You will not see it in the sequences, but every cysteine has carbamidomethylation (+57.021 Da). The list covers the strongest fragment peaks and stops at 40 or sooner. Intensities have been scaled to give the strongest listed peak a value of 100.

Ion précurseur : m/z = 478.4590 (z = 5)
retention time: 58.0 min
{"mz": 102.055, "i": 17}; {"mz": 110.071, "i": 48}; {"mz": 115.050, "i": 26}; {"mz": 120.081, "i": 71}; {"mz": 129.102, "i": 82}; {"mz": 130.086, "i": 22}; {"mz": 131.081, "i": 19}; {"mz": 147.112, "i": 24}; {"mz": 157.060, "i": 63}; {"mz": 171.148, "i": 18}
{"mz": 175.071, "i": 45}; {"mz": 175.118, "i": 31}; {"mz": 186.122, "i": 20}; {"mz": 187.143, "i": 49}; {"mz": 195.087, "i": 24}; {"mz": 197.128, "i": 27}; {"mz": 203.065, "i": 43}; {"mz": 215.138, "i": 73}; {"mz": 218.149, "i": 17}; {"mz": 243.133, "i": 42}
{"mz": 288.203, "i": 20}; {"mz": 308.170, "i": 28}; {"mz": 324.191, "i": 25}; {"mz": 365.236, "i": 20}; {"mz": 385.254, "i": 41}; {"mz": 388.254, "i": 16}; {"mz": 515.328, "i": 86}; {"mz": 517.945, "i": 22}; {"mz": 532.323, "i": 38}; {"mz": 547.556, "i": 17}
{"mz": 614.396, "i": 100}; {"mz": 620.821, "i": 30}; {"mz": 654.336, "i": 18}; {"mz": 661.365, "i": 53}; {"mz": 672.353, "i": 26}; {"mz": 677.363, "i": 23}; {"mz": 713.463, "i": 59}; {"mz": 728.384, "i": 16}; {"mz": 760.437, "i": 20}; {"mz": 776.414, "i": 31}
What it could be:
1) SDTLGHILPTLGKDWTHQGIAK: strong
PTMs: none
Monoisotopic mass: 2387.2597 Da
Precursor error: -0.5 ppm
Backbone bonds with an ion: 7 of 21
Observed mass: 2387.259 Da
Order not shown by the fragments: S1-D2, T3-L8, P9-T10, G12-Q18, G19-I20
Assigned peaks: y1-H2O = 129.102; imm(H) = 110.071; a2 = 175.071; b2 = 203.065; y14++ = 776.414; y11++ = 620.821; internal-LGH = 308.170; y1 = 147.112; y12++ = 677.363; y1-NH3 = 130.086; y14+++ = 517.945; y2 = 218.149; y4 = 388.254

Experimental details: The analysed material came from Homo sapiens. Sample details: material: ejaculated spermatozoa. The peptides result from digestion with trypsin. Which fragmentation method? HCD.